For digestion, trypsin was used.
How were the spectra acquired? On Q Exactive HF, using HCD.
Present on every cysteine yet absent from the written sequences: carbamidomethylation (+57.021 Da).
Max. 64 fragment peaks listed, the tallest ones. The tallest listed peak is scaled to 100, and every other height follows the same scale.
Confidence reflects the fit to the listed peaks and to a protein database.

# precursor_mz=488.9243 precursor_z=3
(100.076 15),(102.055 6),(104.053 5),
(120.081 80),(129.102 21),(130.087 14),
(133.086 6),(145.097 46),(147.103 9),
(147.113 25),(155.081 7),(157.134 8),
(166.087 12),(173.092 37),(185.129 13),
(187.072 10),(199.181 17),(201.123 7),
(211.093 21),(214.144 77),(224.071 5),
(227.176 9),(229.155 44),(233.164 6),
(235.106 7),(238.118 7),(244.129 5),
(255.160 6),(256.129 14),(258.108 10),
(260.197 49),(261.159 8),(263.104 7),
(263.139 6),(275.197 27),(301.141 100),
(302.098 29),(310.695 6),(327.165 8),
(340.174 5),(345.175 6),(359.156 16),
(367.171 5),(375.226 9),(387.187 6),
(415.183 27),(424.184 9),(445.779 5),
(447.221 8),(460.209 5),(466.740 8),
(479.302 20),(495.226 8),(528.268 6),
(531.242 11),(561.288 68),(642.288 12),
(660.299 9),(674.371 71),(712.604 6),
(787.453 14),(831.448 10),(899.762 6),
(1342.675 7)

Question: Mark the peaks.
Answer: 120.081 is imm. F; 674.371 is y6; 561.288 is y5; 260.197 is y2; 145.097 is a2; 173.092 is b2; 302.098 is internal-ADD; 415.183 is internal-IADD; 147.113 is y1; 129.102 is y1-H2O; 199.181 is internal-II-CO; 359.156 is internal-TAAD; 256.129 is b3-H2O; 130.087 is y1-NH3; 787.453 is y7; 185.129 is internal-IA; 531.242 is b6; 187.072 is internal-AD; 258.108 is internal-AAD; 375.226 is y3; 660.299 is b7-H2O; 227.176 is internal-II; 261.159 is internal-FI; 327.165 is b4-H2O; 157.134 is internal-IA-CO; 447.221 is internal-ADFI; 155.081 is b2-H2O; 263.104 is internal-DF; 235.106 is internal-DF-CO; 345.175 is b4; 233.164 is internal-FI-CO; 244.129 is internal-TAA

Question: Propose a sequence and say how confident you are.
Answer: ATTAADFIIADDLK - 99%